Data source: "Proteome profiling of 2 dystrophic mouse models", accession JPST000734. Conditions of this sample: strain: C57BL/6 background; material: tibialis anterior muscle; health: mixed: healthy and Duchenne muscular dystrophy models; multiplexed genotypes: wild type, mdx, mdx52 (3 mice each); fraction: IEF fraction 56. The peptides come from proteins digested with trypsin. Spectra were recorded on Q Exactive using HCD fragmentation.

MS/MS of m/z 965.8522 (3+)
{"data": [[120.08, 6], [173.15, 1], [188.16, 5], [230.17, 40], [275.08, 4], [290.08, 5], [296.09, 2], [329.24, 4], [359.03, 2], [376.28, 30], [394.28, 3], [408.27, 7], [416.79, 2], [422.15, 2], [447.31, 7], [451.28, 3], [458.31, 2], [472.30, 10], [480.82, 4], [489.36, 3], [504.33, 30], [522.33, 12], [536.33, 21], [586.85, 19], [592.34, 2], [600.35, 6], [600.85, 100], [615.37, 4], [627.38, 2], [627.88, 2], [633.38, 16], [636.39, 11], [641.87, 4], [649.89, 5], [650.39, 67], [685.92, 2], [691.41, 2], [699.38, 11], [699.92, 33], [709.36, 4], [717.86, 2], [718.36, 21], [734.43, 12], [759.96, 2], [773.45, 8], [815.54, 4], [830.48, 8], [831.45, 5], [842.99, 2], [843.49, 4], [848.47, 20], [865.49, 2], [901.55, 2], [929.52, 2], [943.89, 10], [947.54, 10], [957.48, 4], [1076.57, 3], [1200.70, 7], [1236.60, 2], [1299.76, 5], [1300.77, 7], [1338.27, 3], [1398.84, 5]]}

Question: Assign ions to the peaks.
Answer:
376.28: y1 +K(tmt)
447.31: y2 +A
504.33: y3 +G
633.38: y4 +E
734.43: y5 +T
848.47: y6 +N
947.54: y7 +V
1076.57: y8 +E
1236.60: y9 +C(cam)
329.24: b1 +(tmt)-V
815.54: b3 +K(tmt)E
408.27: b3++
472.30: b4++ +Q
536.33: b5++ +Q
1200.70: b6 +E
600.85: b6++
1299.76: b7 +V
650.39: b7++
1398.84: b8 +V
699.92: b8++
773.45: b9++ +F
830.48: b10++ +N
615.37: y4-H2O
592.34: b6-NH3++
641.87: b7-NH3++
691.41: b8-NH3++
275.08: int(NC(cam))
290.08: int(C(cam)E)
422.15: int(FNC(cam))
120.08: imm(F)
230.17: intact tag
1300.77: b7 isotope

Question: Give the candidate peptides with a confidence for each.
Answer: (tmt)-VK(tmt)EQQEVVFNC(cam)EVNTEGAK(tmt)
Confidence: 99%
Lower-ranked matches: n/a

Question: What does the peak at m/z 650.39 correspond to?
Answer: The peak at m/z 650.39 is assigned to b7++, which represents the first 7 residues (VKEQQEV), charge 2+.

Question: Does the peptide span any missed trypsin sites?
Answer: 1: after K2.

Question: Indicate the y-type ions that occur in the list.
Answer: y1, y2, y3, y4, y5, y6, y7, y8 and y9.